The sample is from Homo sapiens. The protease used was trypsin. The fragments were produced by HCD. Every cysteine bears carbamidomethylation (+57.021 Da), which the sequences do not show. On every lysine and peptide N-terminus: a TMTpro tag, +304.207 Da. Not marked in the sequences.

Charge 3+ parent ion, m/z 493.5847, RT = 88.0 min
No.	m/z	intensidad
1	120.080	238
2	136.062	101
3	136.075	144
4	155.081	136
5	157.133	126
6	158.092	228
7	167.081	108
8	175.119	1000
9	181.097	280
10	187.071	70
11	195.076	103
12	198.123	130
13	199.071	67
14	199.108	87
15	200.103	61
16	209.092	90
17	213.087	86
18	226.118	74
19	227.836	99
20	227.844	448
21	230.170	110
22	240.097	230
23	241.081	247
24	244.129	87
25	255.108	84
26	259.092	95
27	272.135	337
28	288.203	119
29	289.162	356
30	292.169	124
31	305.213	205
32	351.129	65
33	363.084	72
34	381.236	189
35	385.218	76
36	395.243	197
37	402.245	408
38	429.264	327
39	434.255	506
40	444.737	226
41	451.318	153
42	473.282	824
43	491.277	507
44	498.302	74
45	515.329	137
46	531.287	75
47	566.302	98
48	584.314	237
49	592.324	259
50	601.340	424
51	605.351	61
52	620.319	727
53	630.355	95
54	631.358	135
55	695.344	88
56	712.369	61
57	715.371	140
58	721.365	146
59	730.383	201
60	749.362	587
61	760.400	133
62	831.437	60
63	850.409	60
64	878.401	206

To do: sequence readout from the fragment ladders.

Given a precursor m/z of 493.5847 and a charge of 3+, the neutral mass equals 1477.732 Da.

y series read C-terminus first; origin at water plus a proton (19.018):
y1 175.119: +156.101 = R
y2 289.162: +114.043 = N
y3 402.245: +113.083 = L/I
y4 473.282: +71.037 = A
y5 601.340: +128.058 = Q
y6 730.383: +129.043 = E
Remaining mass between the last y ion and MH+: 748.36 = residues not identified by this step

Start at 1.007 (a proton) and follow the b series from the N-terminus:
b1 434.255: +433.248 = E with the terminal +304.21
b2 491.277: +57.022 = G
b3 620.319: +129.042 = E
b4 749.362: +129.043 = E
b5 878.401: +129.039 = E

The matched sequence, EGEEEQAINR, has a theoretical mass of 1477.733 Da. The masses do not tell L from I, so that choice is not read from the ladders.

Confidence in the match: 0.99
Annotation: {"158.092": "y1-NH3", "175.119": "y1", "187.071": "internal GE", "200.103": "internal QA", "241.081": "internal EE-H2O", "259.092": "internal EE", "272.135": "y2-NH3", "289.162": "y2", "305.213": "tag ion", "385.218": "y3-NH3", "402.245": "y3", "434.255": "b1", "473.282": "y4", "491.277": "b2", "584.314": "y5-NH3", "592.324": "a3", "601.340": "y5", "620.319": "b3", "712.369": "y6-H2O", "721.365": "a4", "730.383": "y6", "749.362": "b4", "850.409": "a5", "878.401": "b5"}